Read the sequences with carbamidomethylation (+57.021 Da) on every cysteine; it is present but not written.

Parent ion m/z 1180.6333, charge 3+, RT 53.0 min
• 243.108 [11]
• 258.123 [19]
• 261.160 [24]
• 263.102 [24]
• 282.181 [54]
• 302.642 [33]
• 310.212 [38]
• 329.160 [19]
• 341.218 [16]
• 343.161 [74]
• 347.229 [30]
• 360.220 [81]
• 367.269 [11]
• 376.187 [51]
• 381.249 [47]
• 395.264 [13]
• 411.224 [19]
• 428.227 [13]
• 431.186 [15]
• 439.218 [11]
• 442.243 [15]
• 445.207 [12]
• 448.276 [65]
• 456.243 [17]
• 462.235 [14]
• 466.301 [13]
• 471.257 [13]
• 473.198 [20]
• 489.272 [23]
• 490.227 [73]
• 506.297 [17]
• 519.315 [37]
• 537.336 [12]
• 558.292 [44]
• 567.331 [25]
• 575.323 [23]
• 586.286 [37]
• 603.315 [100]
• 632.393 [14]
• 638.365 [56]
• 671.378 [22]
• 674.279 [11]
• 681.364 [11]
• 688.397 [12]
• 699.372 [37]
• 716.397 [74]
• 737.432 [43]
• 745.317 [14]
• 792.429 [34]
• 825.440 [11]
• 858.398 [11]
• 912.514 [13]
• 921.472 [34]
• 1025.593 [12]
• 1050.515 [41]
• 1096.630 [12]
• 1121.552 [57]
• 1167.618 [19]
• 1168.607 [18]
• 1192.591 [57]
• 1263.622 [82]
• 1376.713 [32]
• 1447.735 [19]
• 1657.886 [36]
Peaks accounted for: b5 at 603.315 | y12 at 1263.622 | b6 at 716.397 | b3 at 343.161 | b4 at 490.227 | y4 at 448.276 | y10 at 1121.552 | y11 at 1192.591 | internal PVIAWA at 638.365 | internal PLA at 282.181 | internal LDF at 376.187 | internal PVIA at 381.249 | y9 at 1050.515 | internal LPV at 310.212 | b6-NH3 at 699.372 | y5 at 519.315 | b5-NH3 at 586.286 | y16 at 1657.886 | y7 at 792.429 | y8 at 921.472 | y13 at 1376.713 | y3 at 347.229 | internal PVIAW at 567.331 | internal FL at 261.160 | internal DF at 263.102 | internal LDFL at 489.272 | b4-NH3 at 473.198 | internal AW at 258.123 | internal AWA at 329.160 | y14 at 1447.735 | internal IAWA at 442.243 | internal STNQ at 431.186 | a4 at 462.235 | y6 at 632.393 | b8 at 912.514 | internal PLAI at 395.264 | internal AWAV at 428.227 | internal PLAIA at 466.301 | a6 at 688.397 | b9 at 1025.593 | internal PLAIAA at 537.336 | b10 at 1096.630 | internal NQ at 243.108
Peptide: NLDFLLPVIAWAVSTNQPLAIAAAEECLATLSK
Est. probability: 99%
Lower-ranked matches: none
PTMs: only the fixed ones; Chemical formula: C161H259N39O48S; Theoretical neutral mass: 3538.8745 Da; Mass error: +1.0 ppm; Intensity explained: 76%; Bond coverage: 20 of 32; Protein match: Armadillo type fold (EmuJ_000222600, A0A087W110); Location: 613-645; Species: Echinococcus multilocularis; Precursor neutral mass: 3538.878 Da; Stretches of unproven order: N1-D3, P7-V8, W11-Q17, P18-L19, L31-K33

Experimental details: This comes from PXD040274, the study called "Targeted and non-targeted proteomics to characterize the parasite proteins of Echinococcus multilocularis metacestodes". The sample is from Echinococcus multilocularis. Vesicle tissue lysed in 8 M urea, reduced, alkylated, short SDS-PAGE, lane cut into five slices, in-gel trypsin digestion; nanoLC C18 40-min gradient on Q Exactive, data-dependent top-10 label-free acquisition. Sample conditions: material: metacestode vesicle tissue; method: nanoLC C18, Q Exactive, data-dependent label-free. enzyme=trypsin. Fragmentation mode: HCD.